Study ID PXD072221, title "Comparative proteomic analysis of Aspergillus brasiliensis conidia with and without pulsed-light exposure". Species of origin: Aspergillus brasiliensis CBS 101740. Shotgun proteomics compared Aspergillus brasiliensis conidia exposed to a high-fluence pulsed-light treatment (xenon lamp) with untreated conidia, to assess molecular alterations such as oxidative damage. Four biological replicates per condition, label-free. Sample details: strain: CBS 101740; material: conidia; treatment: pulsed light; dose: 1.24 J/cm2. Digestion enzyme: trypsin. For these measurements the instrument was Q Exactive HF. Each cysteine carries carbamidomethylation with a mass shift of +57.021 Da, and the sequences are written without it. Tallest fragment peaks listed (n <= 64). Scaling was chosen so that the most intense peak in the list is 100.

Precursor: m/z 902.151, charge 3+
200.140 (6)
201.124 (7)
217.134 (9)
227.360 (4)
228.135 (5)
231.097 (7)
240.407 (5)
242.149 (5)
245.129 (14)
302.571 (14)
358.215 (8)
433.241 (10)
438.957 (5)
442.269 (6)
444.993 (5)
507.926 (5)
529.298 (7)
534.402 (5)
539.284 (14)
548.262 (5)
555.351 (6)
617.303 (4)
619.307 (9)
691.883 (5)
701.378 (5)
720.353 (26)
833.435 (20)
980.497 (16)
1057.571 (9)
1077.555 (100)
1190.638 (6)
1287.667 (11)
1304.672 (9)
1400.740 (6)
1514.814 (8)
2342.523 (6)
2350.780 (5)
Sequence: AKIELSSSLQTEINLPFITADASGAK (prob. 99%)
Modifications: none | Elemental formula: C119H198N30O41 | Explained intensity: 84% | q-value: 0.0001 | From protein: Iron-sulfur cluster biogenesis chaperone, mitochondrial (ASPBRDRAFT_43214, A0A1L9UJH7) | Observed mass: 2703.431 Da
Peak assignments: {"1077.555": "y11", "720.353": "y8", "833.435": "y9", "980.497": "y10", "539.284": "y11²⁺", "245.129": "internal-PF", "1287.667": "b12", "433.241": "y5", "1304.672": "y13", "217.134": "internal-PF-CO", "1057.571": "b10", "619.307": "y7", "358.215": "internal-LPF", "1514.814": "b14", "231.097": "internal-TE", "529.298": "b10²⁺", "201.124": "y2-NH3", "200.140": "b2", "1400.740": "b13", "555.351": "b5", "1190.638": "y12", "442.269": "b4", "691.883": "b13-H2O²⁺", "548.262": "y6", "228.135": "internal-IN", "242.149": "internal-LQ"}